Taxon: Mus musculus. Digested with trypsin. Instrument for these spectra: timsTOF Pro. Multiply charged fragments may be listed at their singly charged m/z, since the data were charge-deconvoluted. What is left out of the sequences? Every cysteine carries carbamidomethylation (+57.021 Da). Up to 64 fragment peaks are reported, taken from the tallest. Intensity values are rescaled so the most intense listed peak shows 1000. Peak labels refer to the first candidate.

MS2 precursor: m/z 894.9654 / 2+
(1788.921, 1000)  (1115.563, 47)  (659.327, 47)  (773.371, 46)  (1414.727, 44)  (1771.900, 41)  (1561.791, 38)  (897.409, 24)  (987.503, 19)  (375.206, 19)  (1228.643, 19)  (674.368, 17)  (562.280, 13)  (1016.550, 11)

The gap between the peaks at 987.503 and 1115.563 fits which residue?
The gap comes to 128.060. The residue that fits is glutamine (Q), residue mass 128.059.

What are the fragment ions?
562.280: y4
659.327: y5 +P
773.371: y6 +N
987.503: y7 +K[hydroxyisobutyryl]
1115.563: y8 +Q
1228.643: y9 +I
1414.727: y10 +W
1561.791: y11 +F
375.206: b3 +NLF
674.368: b5 +WI
1016.550: b7 +QK[hydroxyisobutyryl]
1788.921: parent

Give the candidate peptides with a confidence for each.
NLFWIQK[hydroxyisobutyryl]NPYSHR, 90%